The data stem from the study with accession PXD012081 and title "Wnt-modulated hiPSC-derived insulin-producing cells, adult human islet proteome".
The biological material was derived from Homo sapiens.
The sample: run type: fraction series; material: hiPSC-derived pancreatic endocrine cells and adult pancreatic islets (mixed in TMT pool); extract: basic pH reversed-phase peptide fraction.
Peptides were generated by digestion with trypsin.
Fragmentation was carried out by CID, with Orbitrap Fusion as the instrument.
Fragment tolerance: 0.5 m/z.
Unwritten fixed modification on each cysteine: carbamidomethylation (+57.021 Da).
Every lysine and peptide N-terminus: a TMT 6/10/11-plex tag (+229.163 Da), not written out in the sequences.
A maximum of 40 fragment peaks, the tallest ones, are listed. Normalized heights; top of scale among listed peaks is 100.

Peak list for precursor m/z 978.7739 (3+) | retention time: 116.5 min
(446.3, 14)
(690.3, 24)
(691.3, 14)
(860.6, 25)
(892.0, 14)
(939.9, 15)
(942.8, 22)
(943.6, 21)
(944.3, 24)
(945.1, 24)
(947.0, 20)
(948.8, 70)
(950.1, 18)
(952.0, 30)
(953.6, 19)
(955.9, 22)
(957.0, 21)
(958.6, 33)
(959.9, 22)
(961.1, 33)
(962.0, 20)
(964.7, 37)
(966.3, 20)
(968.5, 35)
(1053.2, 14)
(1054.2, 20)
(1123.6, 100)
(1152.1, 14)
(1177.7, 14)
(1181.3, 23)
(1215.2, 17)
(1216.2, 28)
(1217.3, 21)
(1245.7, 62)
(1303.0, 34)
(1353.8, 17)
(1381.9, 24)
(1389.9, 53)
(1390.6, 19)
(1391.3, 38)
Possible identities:
  TDEDSYIVFTYRPCGCCSYVGR	favoured, 65%
  SDEESYIVFTYRPCGCCSYVGR	outside chance, 20%
More than one sequence is compatible with the scan.
Fragment assignments for the leading candidate:
(446.3, 14) b2
(690.3, 24) b4
(691.3, 14) ?
(860.6, 25) b12(2+)
(892.0, 14) y14(2+)
(939.9, 15) ?
(942.8, 22) ?
(943.6, 21) ?
(944.3, 24) ?
(945.1, 24) ?
(947.0, 20) ?
(948.8, 70) ?
(950.1, 18) ?
(952.0, 30) ?
(953.6, 19) ?
(955.9, 22) ?
(957.0, 21) ?
(958.6, 33) y8
(959.9, 22) ?
(961.1, 33) ?
(962.0, 20) ?
(964.7, 37) ?
(966.3, 20) ?
(968.5, 35) ?
(1053.2, 14) ?
(1054.2, 20) ?
(1123.6, 100) ?
(1152.1, 14) ?
(1177.7, 14) b17(2+)
(1181.3, 23) ?
(1215.2, 17) ?
(1216.2, 28) ?
(1217.3, 21) ?
(1245.7, 62) ?
(1303.0, 34) y21(2+) or b19(2+)
(1353.8, 17) ?
(1381.9, 24) ?
(1389.9, 53) ?
(1390.6, 19) ?
(1391.3, 38) ?